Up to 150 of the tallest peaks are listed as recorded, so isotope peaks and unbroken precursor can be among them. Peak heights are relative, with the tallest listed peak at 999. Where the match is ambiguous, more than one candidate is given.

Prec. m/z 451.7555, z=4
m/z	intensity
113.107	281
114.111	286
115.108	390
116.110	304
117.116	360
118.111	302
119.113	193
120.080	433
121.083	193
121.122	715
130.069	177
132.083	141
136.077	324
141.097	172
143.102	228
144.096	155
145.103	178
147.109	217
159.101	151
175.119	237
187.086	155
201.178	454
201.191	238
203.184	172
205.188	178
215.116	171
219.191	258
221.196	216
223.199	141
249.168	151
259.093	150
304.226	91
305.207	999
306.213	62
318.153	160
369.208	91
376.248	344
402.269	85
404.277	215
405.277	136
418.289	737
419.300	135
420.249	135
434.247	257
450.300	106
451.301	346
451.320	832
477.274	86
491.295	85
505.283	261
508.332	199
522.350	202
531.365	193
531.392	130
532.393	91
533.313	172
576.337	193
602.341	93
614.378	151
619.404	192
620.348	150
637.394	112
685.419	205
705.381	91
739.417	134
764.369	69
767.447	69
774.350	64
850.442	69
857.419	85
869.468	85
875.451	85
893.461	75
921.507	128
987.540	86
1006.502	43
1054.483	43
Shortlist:
  (itraq8)-EAAESTLLAYK(itraq8) - secure
Calculated mass: 1803.0239 Da
Precursor mass error: -17.2 ppm
Matched intensity: 35%
Cleavages seen: 8 of 10
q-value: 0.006
Neutral mass: 1802.993 Da
Residues the ladder does not order: S5-T6, Y10-K11
Annotation:
ion	m/z
tag reporter	113.107
tag reporter	114.111
tag reporter	115.108
tag reporter	116.110
tag reporter	117.116
tag reporter	118.111
tag reporter	119.113
tag reporter	121.122
imm(Y)	136.077
tag ion	305.207
tag ion 13C	306.213
b1	434.247
b2	505.283
b3	576.337
y2	614.378
y3	685.419
b4	705.381
b6-H2O	875.451
b6	893.461
b7	1006.502

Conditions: The sample material stems from Arachis hypogaea. Protease used: trypsin. MS used: TripleTOF 5600.